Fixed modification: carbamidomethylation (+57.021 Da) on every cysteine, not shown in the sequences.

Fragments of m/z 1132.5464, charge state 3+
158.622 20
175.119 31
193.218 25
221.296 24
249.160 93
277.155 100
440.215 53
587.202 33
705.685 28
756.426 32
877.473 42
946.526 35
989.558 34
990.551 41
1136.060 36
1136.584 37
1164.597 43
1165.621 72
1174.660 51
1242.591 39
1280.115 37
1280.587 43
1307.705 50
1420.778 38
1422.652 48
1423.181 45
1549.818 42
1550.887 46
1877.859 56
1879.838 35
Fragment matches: 175.12 -> y_1 +R, 1165.62 -> y_10, 1307.71 -> y_12 +AA, 1420.78 -> y_13 +I, 1280.12 -> y_24(2+), 277.16 -> b_2 +LY, 440.22 -> b_3 +Y, 249.16 -> a_2
Top candidate: LYYLNGIECAASAMEMSAIAAHNAALLAYHR, probability 60% / something else, probability 40%

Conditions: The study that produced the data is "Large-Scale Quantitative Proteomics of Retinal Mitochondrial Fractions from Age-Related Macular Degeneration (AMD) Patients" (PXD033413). Source organism: Homo sapiens. Recorded for this sample: material: retinal pigment epithelium, organelle-enriched fraction; clinical group: no AMD (Minnesota Grading System stage 1). The protease used was trypsin. The mass spectrometer used for acquisition was Orbitrap Fusion Lumos.